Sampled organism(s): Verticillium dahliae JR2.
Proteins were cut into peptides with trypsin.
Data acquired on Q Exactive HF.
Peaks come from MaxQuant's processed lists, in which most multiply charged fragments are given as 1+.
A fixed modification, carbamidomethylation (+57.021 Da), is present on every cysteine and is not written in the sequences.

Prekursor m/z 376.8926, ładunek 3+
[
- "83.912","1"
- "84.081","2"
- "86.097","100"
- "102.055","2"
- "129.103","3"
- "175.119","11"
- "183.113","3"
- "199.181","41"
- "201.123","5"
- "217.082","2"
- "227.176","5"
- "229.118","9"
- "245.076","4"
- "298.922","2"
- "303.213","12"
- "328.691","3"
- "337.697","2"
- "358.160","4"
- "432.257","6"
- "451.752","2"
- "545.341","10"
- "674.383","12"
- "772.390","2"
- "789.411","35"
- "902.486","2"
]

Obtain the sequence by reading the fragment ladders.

The precursor ion (m/z 376.8926, charge 3+) has a neutral mass of 1127.656 Da.

y ions, from the C-terminus, starting at water plus a proton (19.018):
y1 175.119: +156.101 = R
y2 303.213: +128.094 = K
y3 432.257: +129.044 = E
y4 545.341: +113.084 = L/I
y5 674.383: +129.042 = E
y6 789.411: +115.028 = D
End of the y ladder to MH+: 339.25 = residues not identified by this step

These singly charged ions give only part of the sequence: (339.25 Da)DELEKR. L is written for L/I.

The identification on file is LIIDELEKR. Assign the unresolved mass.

339.25 Da is LII, whose residues add up to 339.252.
Total: 1127.655 Da calculated, 1127.656 Da from the precursor.

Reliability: very high, 99%
Assigned peaks: imm. L/I at 86.10, a2 at 199.18, y6 at 789.41, y5 at 674.38, y2 at 303.21, y1 at 175.12, y4 at 545.34, int. ID at 229.12, y3 at 432.26, int. ID-CO at 201.12, b2 at 227.18, int. DE at 245.08, int. IDE at 358.16, y5-H2O(2+) at 328.69, y7(2+) at 451.75, imm. E at 102.06, imm. K-NH3 at 84.08, int. DE-CO at 217.08, y6-NH3 at 772.39, y5(2+) at 337.70